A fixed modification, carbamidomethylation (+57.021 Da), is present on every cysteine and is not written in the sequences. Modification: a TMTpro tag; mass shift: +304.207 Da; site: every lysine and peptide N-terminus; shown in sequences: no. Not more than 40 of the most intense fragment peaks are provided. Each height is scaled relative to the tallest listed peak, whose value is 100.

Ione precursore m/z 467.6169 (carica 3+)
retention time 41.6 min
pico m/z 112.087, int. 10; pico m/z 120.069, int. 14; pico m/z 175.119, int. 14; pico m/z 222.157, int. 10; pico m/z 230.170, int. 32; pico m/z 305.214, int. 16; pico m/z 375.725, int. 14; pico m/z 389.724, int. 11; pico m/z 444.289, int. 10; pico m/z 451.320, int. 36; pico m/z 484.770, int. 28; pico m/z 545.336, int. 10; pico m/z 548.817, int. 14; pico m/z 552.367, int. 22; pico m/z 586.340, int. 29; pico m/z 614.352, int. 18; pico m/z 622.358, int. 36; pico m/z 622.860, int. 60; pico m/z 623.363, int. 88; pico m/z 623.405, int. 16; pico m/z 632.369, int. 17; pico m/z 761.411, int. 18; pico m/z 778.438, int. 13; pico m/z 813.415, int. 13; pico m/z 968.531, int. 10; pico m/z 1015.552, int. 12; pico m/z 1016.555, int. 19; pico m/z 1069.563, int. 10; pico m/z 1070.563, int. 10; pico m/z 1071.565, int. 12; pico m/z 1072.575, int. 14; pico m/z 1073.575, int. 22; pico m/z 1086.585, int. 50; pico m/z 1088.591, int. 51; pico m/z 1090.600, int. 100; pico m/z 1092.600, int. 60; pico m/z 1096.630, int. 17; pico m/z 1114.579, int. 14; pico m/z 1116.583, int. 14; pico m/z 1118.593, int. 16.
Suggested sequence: RTSEATK, 90%
PTMs: only the fixed ones; Chemical formula: C47[13C]14H107N13[15N]4O19; Calculated monoisotopic mass: 1399.8280 Da; Mass error: +0.6 ppm; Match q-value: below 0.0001; Source protein: Coatomer subunit delta (ARCN1, P48444)
Peak labels: 112.087: immonium R-NH3 | 305.214: cleaved tag | 389.724: b4++ | 451.320: y1 | 545.336: b2-NH3 | 552.367: y2 | 623.405: y3 | 632.369: b3-NH3 | 761.411: b4-NH3 | 778.438: b4

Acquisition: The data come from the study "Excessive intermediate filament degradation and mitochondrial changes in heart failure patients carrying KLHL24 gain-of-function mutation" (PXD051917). The sample analysed here came from Homo sapiens. The enzyme used for digestion was trypsin. Peptides were fragmented with HCD and the spectra were recorded on Orbitrap Exploris 480.